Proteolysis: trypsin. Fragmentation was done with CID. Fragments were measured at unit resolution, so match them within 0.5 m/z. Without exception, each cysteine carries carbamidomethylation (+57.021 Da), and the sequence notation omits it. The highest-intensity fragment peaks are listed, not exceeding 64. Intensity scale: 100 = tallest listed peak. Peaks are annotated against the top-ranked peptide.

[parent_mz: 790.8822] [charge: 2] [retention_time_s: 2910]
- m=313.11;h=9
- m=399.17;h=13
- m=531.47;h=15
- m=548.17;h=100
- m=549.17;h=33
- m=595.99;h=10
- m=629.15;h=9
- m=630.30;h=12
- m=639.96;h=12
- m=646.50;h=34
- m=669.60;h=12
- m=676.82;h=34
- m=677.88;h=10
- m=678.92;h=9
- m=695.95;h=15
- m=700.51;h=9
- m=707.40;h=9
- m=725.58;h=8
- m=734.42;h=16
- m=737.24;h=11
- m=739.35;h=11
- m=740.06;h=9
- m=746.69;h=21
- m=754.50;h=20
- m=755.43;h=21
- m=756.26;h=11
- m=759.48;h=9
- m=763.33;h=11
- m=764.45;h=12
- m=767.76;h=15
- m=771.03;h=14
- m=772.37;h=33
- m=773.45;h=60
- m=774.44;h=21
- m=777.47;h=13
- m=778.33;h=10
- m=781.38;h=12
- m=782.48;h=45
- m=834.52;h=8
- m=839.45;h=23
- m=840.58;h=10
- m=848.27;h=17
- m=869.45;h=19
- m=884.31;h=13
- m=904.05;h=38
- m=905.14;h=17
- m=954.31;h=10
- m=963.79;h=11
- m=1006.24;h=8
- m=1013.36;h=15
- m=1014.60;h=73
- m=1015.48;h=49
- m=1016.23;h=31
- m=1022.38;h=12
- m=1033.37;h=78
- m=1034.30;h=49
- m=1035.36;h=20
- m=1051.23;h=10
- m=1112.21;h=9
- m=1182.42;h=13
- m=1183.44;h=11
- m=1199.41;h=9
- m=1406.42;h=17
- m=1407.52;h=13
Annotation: b3 399.17, y4 548.17, y4 iso1 549.17, b6-H2O 737.24, b6 755.43, b6 iso1 756.26, y8 1022.38, b8 1033.37, b8 iso1 1034.30, y9 1182.42, y9 iso1 1183.44, b11 1406.42, b11 iso1 1407.52
Top candidate: RIECPVYDMIER
Reliability: 0.90
Elemental formula: C67H109N19O21S2
Calculated mass: 1579.7487 Da
Error: +0.7 ppm
Matched intensity: 29%
Backbone bonds with an ion: 5 of 11
Neutral mass: 1579.750 Da